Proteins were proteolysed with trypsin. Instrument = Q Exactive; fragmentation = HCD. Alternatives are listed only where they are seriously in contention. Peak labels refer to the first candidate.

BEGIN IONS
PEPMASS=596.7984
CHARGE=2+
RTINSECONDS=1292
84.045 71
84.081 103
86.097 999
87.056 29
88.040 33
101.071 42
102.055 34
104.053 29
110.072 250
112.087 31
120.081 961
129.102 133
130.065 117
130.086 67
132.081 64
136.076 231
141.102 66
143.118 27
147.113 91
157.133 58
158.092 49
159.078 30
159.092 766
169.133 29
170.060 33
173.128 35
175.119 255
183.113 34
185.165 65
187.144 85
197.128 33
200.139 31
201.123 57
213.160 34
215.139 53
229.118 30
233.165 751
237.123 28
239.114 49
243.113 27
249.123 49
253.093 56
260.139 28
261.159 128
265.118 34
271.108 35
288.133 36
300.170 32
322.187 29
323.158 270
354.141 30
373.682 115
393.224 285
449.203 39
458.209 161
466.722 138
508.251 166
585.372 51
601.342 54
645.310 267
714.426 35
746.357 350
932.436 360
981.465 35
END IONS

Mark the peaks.
175.119: y(1) +R
322.187: y(2) +F
393.224: y(3) +A
508.251: y(4) +D
645.310: y(5) +H
323.158: y(5)++
746.357: y(6) +T
373.682: y(6)++
932.436: y(7) +W
466.722: y(7)++
261.159: b(2) +FI
158.092: y(1)-NH3
458.209: y(7)-NH3++
233.165: a(2)
239.114: int. TH
253.093: int. HD
260.139: int. WT-CO
288.133: int. WT
300.170: int. IW
354.141: int. THD
86.097: L/I immonium
88.040: D immonium
110.072: H immonium
112.087: R-NH3 immonium
120.081: F immonium
159.092: W immonium

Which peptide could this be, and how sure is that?
FIWTHDAFR
P(correct): 99%
Other possibilities: none

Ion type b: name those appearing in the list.
b2.

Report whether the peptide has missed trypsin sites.
There are none.

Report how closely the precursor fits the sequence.
The mass error is -0.2 ppm, as the calculated m/z is 596.7985.